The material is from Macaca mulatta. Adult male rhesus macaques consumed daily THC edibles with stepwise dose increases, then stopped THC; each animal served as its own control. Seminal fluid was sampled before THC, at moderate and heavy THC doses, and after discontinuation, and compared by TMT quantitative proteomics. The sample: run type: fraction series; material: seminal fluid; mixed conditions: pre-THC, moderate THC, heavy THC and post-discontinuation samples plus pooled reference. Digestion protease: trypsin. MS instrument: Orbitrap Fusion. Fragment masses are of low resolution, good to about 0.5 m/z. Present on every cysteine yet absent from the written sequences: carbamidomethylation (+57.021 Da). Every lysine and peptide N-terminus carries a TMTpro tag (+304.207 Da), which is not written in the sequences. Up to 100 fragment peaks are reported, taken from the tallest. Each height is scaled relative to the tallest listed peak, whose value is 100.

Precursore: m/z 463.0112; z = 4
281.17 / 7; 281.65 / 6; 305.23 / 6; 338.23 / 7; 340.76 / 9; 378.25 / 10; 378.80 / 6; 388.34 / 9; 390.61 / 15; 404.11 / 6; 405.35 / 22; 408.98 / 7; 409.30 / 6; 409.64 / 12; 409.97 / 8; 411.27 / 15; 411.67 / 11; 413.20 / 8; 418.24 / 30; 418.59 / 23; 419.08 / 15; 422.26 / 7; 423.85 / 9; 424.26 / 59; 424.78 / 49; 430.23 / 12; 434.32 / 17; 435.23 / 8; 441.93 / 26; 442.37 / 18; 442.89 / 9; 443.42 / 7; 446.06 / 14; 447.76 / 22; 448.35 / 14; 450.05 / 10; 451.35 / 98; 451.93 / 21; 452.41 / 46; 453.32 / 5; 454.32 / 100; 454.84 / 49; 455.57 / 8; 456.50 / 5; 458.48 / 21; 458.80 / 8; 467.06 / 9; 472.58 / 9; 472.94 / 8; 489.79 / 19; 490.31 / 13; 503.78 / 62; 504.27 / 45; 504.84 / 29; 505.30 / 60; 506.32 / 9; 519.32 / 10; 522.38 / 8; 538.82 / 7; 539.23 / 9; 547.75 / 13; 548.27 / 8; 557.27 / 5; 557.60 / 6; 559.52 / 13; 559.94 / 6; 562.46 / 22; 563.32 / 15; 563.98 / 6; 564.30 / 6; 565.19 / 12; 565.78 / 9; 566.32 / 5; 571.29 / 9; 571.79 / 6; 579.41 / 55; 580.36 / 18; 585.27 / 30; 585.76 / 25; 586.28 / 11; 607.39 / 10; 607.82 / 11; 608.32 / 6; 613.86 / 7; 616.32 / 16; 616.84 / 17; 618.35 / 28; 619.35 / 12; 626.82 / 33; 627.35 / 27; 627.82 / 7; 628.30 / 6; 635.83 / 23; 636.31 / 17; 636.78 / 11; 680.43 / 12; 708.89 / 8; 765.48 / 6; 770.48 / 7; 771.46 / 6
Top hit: EALHNHYTQK 99%
Modifications: only the fixed ones
Molecular formula: C70[13C]14H131N19[15N]4O23
Calculated mass: 1848.0139 Da
Intensity explained: 30%
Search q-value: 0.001
Observed mass: 1848.016 Da
Cleavage: one end was not made by the enzyme
Assigned peaks: {"378.25": "b4(2+)", "424.26": "b8(3+)", "434.32": "b1 or y1-17", "451.35": "y1", "503.78": "b6(2+)", "505.30": "b2", "506.32": "b2 M+1", "579.41": "y2", "580.36": "y2 M+1", "585.27": "b7(2+)", "616.32": "y7(2+)", "618.35": "b3", "619.35": "b3 M+1", "635.83": "b8(2+)", "680.43": "y3"}